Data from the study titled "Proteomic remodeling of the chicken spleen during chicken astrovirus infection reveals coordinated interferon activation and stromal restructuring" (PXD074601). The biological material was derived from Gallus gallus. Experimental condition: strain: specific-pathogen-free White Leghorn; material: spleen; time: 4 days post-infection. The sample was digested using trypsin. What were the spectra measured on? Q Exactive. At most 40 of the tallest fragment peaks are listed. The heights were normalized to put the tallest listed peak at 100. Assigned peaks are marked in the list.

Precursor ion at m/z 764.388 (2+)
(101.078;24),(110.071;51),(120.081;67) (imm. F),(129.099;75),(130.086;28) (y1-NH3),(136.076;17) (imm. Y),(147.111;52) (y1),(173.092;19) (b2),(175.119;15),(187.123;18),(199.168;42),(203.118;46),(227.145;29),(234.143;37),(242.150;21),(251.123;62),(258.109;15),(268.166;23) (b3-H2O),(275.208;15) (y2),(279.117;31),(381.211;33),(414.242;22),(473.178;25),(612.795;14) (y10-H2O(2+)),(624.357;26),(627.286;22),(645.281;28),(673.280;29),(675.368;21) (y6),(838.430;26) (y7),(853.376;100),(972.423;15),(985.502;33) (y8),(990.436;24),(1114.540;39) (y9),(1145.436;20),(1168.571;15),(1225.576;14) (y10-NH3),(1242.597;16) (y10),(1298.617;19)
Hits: {"ATLQEFYGEDVKK": "very high"}
Modified residues: none | Calculated mass: 1526.7617 Da | Bonds covered: 8 of 12 | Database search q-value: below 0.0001 | Protein: Aldehyde dehydrogenase (ALDH3A2, A0A8V1AKL9) | Observed mass: 1526.761 Da
Likely interfering peptide: FMEQHPEMDFSK/2 at m/z 763.33, with y2 at 234.143, b2 at 279.117, y3 at 381.211, b5 at 673.280, y7 at 853.376, y8 at 990.436, b9 at 1145.436